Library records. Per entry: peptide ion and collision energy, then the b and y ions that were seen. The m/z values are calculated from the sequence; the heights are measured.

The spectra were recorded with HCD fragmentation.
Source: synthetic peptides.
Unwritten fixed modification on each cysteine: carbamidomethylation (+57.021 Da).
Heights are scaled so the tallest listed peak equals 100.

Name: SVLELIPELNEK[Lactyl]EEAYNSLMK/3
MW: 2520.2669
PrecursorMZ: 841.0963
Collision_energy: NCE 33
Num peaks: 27
147.113 31 y1
187.108 58 b2
278.153 40 y2
300.192 50 b3
391.237 17 y3
429.234 100 b4
478.269 30 y4
542.318 84 b5
592.312 44 y5
642.811 3 y10²⁺
655.403 19 b6
755.376 63 y6
820.895 3 y13²⁺
826.413 62 y7
881.498 3 b8
885.417 3 y14²⁺
933.943 59 y15²⁺
955.455 73 y8
965.488 2 b16²⁺
990.485 8 y16²⁺
1084.498 93 y9
1284.614 49 y10
1413.657 22 y11
1527.700 28 y12
1640.784 14 y13
1769.826 5 y14
1866.879 8 y15

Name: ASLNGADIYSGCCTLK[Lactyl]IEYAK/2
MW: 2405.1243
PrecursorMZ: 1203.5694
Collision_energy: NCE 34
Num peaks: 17
147.113 26 y1
159.076 13 b2
218.150 41 y2
381.213 60 y3
386.203 15 b4
443.225 24 b5
510.256 100 y4
623.340 82 y5
629.289 34 b7
742.373 10 b8
823.456 77 y6
905.436 13 b9
936.540 26 y7
992.468 16 b10
1037.588 22 y8
1197.618 10 y9
1892.877 12 y15

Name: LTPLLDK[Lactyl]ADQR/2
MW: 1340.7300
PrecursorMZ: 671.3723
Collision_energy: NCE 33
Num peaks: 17
175.119 45 y1
215.139 27 b2
303.178 66 y2
312.192 5 b3
418.204 4 y3
425.276 3 b4
459.238 2 y7²⁺
489.242 17 y4
520.287 5 b9²⁺
564.306 86 y9²⁺
614.830 6 y10²⁺
689.358 36 y5
804.385 72 y6
853.503 3 b7
917.469 100 y7
1030.553 39 y8
1127.605 64 y9

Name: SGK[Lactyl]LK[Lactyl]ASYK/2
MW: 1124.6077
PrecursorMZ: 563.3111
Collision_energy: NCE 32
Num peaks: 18
145.061 14 b2
147.113 22 y1
310.176 16 y2
345.177 93 b3
391.226 1 y6²⁺
397.208 25 y3
458.261 10 b4
468.245 40 y4
491.284 24 y7²⁺
519.795 4 y8²⁺
658.377 3 b5
668.361 69 y5
729.414 1 b6
781.445 100 y6
816.446 2 b7
979.509 1 b8
981.562 9 y7
1038.583 3 y8

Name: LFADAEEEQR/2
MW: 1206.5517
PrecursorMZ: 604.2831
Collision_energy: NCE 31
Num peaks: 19
175.119 8 y1
261.160 49 b2
303.178 11 y2
332.197 6 b3
345.656 1 y5²⁺
432.220 8 y3
438.688 1 y7²⁺
447.224 5 b4
474.207 1 y8²⁺
518.261 2 b5
547.741 2 y9²⁺
561.263 17 y4
647.304 1 b6
690.305 19 y5
761.342 33 y6
776.346 1 b7
876.369 45 y7
947.406 100 y8
1094.475 19 y9

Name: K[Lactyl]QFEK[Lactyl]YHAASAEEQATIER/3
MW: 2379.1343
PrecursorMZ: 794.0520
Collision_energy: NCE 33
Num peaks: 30
175.119 54 y1
304.162 13 y2
329.182 86 b2
417.246 8 y3
476.250 23 b3
518.293 19 y4
553.269 20 b7²⁺
588.788 5 b8²⁺
589.330 20 y5
605.293 9 b4
624.306 5 b9²⁺
706.842 33 y13²⁺
717.389 34 y6
767.862 4 b12²⁺
788.374 17 y14²⁺
805.409 4 b5
832.384 3 b13²⁺
846.432 39 y7
888.432 20 y15²⁺
952.953 18 y16²⁺
968.472 4 b6
975.474 41 y8
1026.487 92 y17²⁺
1046.511 39 y9
1090.516 10 y18²⁺
1133.543 72 y10
1204.580 100 y11
1275.618 96 y12
1412.676 38 y13
1575.740 16 y14

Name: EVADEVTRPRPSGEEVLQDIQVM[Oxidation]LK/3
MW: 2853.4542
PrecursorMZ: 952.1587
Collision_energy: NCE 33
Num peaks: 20
147.113 68 y1
229.118 35 b2
260.197 53 y2
407.232 38 y3
506.301 22 y4
577.302 13 b10²⁺
634.359 9 y5
747.443 9 y6
762.376 18 b14²⁺
876.432 24 b16²⁺
900.442 10 b8
932.974 24 b17²⁺
990.529 12 y8
997.003 24 b18²⁺
997.495 35 b9
1054.516 100 b19²⁺
1111.058 29 b20²⁺
1175.088 45 b21²⁺
1220.647 44 y21²⁺
1224.622 24 b22²⁺

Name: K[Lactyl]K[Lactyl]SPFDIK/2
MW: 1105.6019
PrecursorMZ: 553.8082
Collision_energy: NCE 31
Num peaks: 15
147.113 100 y1
260.197 85 y2
293.166 2 b4²⁺
375.224 13 y3
401.239 58 b2
424.213 1 b6²⁺
453.750 2 y7²⁺
488.271 55 b3
522.292 3 y4
619.345 27 y5
706.377 84 y6
732.393 1 b5
847.420 24 b6
906.493 22 y7
960.504 5 b7

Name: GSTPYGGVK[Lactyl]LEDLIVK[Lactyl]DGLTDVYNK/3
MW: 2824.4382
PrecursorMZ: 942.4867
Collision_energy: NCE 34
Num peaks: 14
147.113 41 y1
261.156 57 y2
424.219 88 y3
523.287 36 y4
638.314 35 y5
719.336 14 b8
739.362 56 y6
909.468 61 y8
987.507 20 b18²⁺
1024.495 100 y9
1224.611 69 y10
1276.606 41 b12
1323.679 60 y11
1389.690 18 b13

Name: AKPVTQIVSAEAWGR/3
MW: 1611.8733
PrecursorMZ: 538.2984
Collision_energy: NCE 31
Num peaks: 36
175.119 14 y1
200.139 22 b2
209.614 2 y3²⁺
232.140 17 y2
245.132 2 y4²⁺
249.158 2 b5²⁺
297.192 1 b3
309.653 1 y5²⁺
313.187 6 b6²⁺
345.172 2 y6²⁺
369.729 3 b7²⁺
388.688 2 y7²⁺
396.261 2 b4
418.220 28 y3
419.263 2 b8²⁺
438.222 1 y8²⁺
489.257 37 y4
497.308 3 b5
618.299 37 y5
625.367 27 b6
689.337 23 y6
691.377 1 b13²⁺
707.378 5 y13²⁺
738.451 29 b7
771.425 1 y14²⁺
776.369 100 y7
837.519 4 b8
875.437 23 y8
924.551 2 b9
988.521 4 y9
995.588 2 b10
1116.580 2 y10
1124.631 1 b11
1195.668 1 b12
1217.627 2 y11
1413.749 1 y13

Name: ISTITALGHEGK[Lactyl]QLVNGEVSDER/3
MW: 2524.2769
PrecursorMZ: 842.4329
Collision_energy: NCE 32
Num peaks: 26
175.119 94 y1
201.123 90 b2
302.171 16 b3
304.162 100 y2
415.255 11 b4
419.188 21 y3
506.221 44 y4
512.277 12 b10²⁺
516.303 6 b5
540.788 11 b11²⁺
605.289 40 y5
700.424 2 b7
704.875 8 b13²⁺
734.332 6 y6
791.353 32 y7
816.397 15 y14²⁺
894.504 2 b9
905.396 71 y8
969.979 14 y17²⁺
1004.464 51 y9
1080.568 21 b11
1111.569 6 b21²⁺
1112.564 9 y20²⁺
1117.548 31 y10
1245.607 11 y11
1280.684 17 b12